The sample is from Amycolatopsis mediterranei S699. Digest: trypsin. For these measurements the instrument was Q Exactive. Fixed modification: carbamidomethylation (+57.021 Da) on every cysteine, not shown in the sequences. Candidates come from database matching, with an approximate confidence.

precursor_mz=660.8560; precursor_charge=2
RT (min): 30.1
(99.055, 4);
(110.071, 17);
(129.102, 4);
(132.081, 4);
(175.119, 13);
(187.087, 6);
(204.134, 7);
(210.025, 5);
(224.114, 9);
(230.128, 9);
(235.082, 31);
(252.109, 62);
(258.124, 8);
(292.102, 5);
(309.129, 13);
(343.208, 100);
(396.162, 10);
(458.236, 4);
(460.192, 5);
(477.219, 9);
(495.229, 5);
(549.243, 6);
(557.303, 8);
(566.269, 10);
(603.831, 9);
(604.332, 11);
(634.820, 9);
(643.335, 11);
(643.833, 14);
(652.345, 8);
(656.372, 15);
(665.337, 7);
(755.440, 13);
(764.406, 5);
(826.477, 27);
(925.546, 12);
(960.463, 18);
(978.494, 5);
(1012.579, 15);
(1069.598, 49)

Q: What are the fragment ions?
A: 175.119 = y1 +R, 343.208 = y3 +PA, 458.236 = y4 +D, 557.303 = y5 +V, 656.372 = y6 +V, 755.440 = y7 +V, 826.477 = y8 +A, 925.546 = y9 +V, 1012.579 = y10 +S, 1069.598 = y11 +G, 603.831 = y12^2 +H, 252.109 = b2 +NH, 309.129 = b3 +G, 396.162 = b4 +S, 495.229 = b5 +V, 566.269 = b6 +A, 665.337 = b7 +V, 764.406 = b8 +V, 978.494 = b10 +VD, 235.082 = b2-NH3, 292.102 = b3-NH3, 477.219 = b5-H2O, 549.243 = b6-NH3, 224.114 = a2, 652.345 = prec-NH3^2, 110.071 = imm(H), 604.332 = y12^2 M+1

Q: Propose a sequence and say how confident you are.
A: NHGSVAVVVDPAR - 99%

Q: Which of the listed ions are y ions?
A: y1, y3, y4, y5, y6, y7, y8, y9, y10, y11 and y12.

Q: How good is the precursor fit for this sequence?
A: The calculated m/z is 660.8546, so the error is +2.2 ppm.

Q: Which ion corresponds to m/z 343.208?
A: You are looking at y3 at m/z 343.208, which corresponds to the last 3 residues (PAR), charge 1+.